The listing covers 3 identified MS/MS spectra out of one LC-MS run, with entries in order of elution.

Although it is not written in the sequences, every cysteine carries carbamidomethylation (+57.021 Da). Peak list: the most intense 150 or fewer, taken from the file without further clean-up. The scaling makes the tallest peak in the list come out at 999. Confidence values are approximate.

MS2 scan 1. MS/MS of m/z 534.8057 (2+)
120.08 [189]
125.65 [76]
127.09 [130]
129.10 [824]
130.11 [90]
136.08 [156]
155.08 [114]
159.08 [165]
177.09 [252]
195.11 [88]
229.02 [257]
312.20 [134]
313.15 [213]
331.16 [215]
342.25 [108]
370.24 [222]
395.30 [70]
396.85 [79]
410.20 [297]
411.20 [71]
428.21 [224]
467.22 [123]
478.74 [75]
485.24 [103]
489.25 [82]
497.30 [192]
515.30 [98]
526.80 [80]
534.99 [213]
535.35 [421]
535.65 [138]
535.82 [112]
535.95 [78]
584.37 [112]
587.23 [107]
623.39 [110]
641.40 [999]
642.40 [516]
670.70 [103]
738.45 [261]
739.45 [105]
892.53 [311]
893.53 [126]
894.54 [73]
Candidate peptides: {"KGAILTGPPGTG": 0.90}
Fragment annotation: 127.09 internal GP-CO, 155.08 internal GP, 159.08 y2-H2O, 177.09 y2, 195.11 internal PP, 312.20 b7-H2O²⁺, 313.15 y4-H2O, 331.16 y4, 342.25 a4, 370.24 b4, 410.20 y5-H2O, 411.20 y5-H2O+i, 428.21 y5, 467.22 y6-H2O, 485.24 y6, 584.37 b6, 623.39 b7-H2O, 641.40 b7, 642.40 b7+i, 738.45 b8, 739.45 b8+i, 892.53 b10, 893.53 b10+i, 894.54 b10+2i

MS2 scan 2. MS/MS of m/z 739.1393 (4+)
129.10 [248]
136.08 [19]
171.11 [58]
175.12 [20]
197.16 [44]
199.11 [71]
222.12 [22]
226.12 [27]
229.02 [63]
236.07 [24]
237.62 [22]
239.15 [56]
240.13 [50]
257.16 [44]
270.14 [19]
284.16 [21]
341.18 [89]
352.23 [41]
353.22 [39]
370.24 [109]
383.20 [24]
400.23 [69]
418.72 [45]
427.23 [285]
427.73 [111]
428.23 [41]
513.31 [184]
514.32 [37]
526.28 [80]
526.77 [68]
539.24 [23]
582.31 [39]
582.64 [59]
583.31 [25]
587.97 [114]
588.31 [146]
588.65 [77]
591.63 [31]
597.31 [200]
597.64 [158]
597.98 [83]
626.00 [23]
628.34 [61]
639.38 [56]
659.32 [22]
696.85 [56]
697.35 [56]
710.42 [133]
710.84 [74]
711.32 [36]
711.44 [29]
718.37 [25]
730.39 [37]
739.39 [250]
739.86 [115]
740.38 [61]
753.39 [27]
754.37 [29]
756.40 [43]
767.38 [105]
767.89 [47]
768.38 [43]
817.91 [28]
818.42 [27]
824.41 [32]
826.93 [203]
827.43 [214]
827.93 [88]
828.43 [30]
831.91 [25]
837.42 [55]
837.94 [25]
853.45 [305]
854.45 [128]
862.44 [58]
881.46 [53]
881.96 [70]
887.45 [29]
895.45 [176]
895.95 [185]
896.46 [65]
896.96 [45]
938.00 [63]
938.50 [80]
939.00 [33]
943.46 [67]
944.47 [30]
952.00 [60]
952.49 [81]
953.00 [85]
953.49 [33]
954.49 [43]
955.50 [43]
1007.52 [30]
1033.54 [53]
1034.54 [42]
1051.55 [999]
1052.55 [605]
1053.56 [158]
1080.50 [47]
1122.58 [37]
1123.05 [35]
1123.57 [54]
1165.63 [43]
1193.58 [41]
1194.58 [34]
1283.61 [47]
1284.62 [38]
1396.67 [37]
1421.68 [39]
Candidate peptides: {"KQLPTAAPDKTEVTGDHIPTPQDLPQR": 0.99}
Fragment annotation: 171.11 internal PT-CO, 175.12 y1, 199.11 internal PT, 226.12 internal PQ, 239.15 b2-H2O, 240.13 b2-NH3, 257.16 b2, 341.18 internal PDK, 352.23 b3-H2O, 353.22 b3-NH3, 370.24 b3, 383.20 y3-NH3, 400.23 y3, 418.72 y7-NH3²⁺, 427.23 y7²⁺, 427.73 y7²⁺+i, 428.23 y7²⁺+2i, 513.31 y4, 526.28 y9²⁺, 539.24 internal PTPQD, 597.31 b17³⁺, 597.64 b17³⁺+i, 597.98 b17³⁺+2i, 628.34 y5, 639.38 b6, 710.42 b7, 756.40 y6, 817.91 b16-H2O²⁺, 818.42 b16-H2O²⁺+i, 826.93 b16²⁺, 827.43 b16²⁺+i, 827.93 b16²⁺+2i, 828.43 b16²⁺+3i, 837.42 y15²⁺, 853.45 y7, 854.45 y7+i, 895.45 b17²⁺, 895.95 b17²⁺+i, 896.46 b17²⁺+2i, 896.96 b17²⁺+3i, 943.46 y17-H2O²⁺, 952.00 b18²⁺, 952.49 b18²⁺+i, 953.00 b18²⁺+2i, 954.49 y8, 955.50 y8+i, 1007.52 y18-H2O²⁺, 1033.54 y9-H2O, 1034.54 y9-H2O+i, 1051.55 y9, 1052.55 y9+i, 1053.56 y9+2i, 1122.58 y20²⁺

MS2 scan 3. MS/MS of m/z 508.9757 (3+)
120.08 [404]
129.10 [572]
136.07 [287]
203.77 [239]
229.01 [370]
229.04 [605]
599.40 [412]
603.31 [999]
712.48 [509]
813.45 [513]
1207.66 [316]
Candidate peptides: {"KFIPLIPIPERTT": 0.90}
Fragment annotation: 120.08 imm. F, 599.40 b5, 603.31 y5, 712.48 b6, 813.45 y7

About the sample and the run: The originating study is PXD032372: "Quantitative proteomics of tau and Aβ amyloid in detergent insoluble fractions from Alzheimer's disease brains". Organism of origin: Homo sapiens. The sample: material: frontal cortex; clinical group: Alzheimer's disease. Enzymatic digestion was performed using Lys-N. Spectra from Orbitrap Eclipse, fragmentation method HCD.